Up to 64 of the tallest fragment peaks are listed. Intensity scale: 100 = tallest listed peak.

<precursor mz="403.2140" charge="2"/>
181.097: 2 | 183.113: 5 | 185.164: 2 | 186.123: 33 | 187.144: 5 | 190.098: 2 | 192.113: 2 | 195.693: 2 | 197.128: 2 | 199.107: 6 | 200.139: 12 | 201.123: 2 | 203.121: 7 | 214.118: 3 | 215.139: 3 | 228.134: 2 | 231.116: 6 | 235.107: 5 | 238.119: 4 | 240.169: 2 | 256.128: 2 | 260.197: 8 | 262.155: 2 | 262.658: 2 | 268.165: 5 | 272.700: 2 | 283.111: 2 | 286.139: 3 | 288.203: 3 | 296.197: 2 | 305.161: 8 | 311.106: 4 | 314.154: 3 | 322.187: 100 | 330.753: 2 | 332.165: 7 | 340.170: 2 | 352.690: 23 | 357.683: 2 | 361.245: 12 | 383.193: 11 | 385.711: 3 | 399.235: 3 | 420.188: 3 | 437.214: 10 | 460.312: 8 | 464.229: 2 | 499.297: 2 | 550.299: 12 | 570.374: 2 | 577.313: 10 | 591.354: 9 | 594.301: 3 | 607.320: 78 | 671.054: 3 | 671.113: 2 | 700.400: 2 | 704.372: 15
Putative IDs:
  TPGIDFR, secure
Modified residues: none; Elemental formula: C36H56N10O11; Backbone bonds with an ion: 5 of 6; Source protein: NH(3)-dependent NAD(+) synthetase (nadE, Q8KEX2); Position in protein: 262-268; Taxon: Chlorobaculum tepidum; Observed mass: 804.413 Da; Residues whose order the peaks leave open: F6-R7
Assignments: 181.097 (b2-H2O) | 199.107 (b2) | 228.134 (a3) | 238.119 (b3-H2O) | 256.128 (b3) | 268.165 (internal PGI) | 286.139 (internal GID) | 305.161 (y2-NH3) | 322.187 (y2) | 352.690 (y6²⁺) | 383.193 (internal PGID) | 420.188 (y3-NH3) | 437.214 (y3) | 550.299 (y4) | 607.320 (y5) | 704.372 (y6)

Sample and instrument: Biological source: Chlorobaculum tepidum TLS. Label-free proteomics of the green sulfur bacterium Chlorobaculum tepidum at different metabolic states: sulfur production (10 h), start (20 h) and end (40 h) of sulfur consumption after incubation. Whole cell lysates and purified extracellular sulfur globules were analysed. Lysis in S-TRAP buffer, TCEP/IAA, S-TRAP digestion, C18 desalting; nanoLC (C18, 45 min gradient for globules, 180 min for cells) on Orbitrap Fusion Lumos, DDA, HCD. Conditions of this sample: material: whole cell lysate; time: 40 hours post incubation. The digesting enzyme was trypsin. For these spectra the fragmentation method was HCD.